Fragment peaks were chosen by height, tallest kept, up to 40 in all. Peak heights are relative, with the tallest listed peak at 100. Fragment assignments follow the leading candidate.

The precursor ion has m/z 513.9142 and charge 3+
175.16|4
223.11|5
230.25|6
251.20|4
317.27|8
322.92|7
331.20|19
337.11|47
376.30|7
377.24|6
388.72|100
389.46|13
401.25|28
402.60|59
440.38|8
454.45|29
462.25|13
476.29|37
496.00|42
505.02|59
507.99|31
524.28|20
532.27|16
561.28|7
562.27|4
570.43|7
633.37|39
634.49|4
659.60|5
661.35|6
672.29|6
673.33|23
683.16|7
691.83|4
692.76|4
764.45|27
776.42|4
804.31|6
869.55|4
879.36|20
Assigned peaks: 175.16 (y1), 401.25 (y3), 532.27 (y4), 317.27 (y5++), 764.45 (y6), 879.36 (y7), 440.38 (y7++), 524.28 (b2), 661.35 (b3), 331.20 (b3++), 776.42 (b4), 454.45 (b5++), 505.02 (b6++), 570.43 (b7++), 496.00 (b6-H2O++), 561.28 (b7-H2O++), 388.72 (b4++ or y9+++), 633.37 (y5 or a3), 507.99 (precursor-H2O+++)
Putative peptide: [+229.1629]-FFHDMTMPER
Assignment confidence: 0.99
Other possibilities: nothing close
Mods: a TMT 6/10/11-plex tag on the N-terminus
Calculated monoisotopic mass: 1538.7213 Da
Error: -0.3 ppm
Intensity explained: 64%
Bond coverage: 7 of 9
Source protein: Thymidine phosphorylase (deoA, Q8XB35)
Position in protein: 47-56
Taxon: Escherichia coli
Measured neutral mass: 1538.721 Da
Specificity: one end was not made by the enzyme

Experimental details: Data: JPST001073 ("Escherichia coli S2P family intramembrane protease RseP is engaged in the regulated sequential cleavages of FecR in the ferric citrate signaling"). Organism: Escherichia coli. Proteins were digested with trypsin. Expect fragment mass errors of up to 0.5 m/z.